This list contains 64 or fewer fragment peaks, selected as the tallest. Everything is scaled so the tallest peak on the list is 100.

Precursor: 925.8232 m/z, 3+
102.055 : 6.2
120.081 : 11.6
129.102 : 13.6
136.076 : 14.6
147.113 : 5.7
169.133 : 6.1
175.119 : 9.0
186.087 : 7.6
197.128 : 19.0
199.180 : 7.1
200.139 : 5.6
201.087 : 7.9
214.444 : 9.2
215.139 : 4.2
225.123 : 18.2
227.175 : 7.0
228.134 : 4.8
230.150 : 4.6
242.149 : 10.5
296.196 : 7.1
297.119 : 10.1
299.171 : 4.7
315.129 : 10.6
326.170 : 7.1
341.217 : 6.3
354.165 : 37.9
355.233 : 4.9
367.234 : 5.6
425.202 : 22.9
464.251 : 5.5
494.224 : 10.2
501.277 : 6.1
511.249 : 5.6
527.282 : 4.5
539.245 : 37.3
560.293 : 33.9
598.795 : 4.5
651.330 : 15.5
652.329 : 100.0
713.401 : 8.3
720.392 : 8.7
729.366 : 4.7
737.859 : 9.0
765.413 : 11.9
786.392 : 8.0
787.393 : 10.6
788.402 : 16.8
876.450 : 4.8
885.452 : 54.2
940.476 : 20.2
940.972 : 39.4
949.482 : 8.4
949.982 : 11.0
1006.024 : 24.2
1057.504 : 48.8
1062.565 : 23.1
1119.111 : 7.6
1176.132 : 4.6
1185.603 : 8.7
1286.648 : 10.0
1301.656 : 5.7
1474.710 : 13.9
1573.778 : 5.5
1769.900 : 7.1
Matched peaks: a1 = 102.055, immonium F = 120.081, y1 = 175.119, b2 = 201.087, internal PVV = 296.196, internal ANL = 299.171, internal NLL = 341.217, y4 = 560.293, y13 2+ = 737.859, y14 2+ = 787.393, y6 = 788.402, y16-H2O 2+ = 876.450, y16 2+ = 885.452, y9 = 1057.504, y10 = 1185.603, y11 = 1286.648, y13 = 1474.710, y14 = 1573.778, y16 = 1769.900
Proposed sequence: EAQANLLIH[+15.9949]PVVGMTKPGDIDHFTR
Confidence: 70%
Could also be: something else, 30%
Measured neutral mass: 2774.448 Da

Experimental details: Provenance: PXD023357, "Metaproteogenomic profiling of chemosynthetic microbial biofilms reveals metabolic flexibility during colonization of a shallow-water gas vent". Sample conditions: organism: microbial mat metagenome (Epsilon- and Gammaproteobacteria); material: filamentous microbial biofilm; setting: shallow-water marine gas vent, about 3 m depth; extract: total protein, Laemmli buffer and urea, in-gel trypsin digest; method: label-free nanoLC-MS/MS, C18, Q Exactive HF, data-dependent acquisition. Cleaved with trypsin.